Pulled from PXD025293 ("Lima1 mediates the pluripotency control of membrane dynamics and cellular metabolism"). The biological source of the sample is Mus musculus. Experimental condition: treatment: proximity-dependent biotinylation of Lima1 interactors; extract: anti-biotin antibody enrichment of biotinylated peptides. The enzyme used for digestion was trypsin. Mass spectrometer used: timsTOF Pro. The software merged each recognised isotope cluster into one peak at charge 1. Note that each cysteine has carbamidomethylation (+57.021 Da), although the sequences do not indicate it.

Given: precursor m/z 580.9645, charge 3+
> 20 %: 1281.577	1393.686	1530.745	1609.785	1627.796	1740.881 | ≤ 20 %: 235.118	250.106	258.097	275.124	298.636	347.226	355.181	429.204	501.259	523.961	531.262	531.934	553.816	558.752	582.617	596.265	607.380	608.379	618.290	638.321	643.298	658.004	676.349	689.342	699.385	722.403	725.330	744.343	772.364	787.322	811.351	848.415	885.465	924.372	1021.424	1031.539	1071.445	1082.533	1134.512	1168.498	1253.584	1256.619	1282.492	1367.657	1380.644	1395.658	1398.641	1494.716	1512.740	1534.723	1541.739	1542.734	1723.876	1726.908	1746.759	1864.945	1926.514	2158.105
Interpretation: LLDCCCKAFLLTVK, 0.75; other, 0.25
Annotated peaks:
- 347.23: y3
- 1021.42: b8
- 1168.50: b9
- 1253.58: a10
- 1281.58: b10
- 1609.79: y13-18
- 1627.80: y13
- 1740.88: parent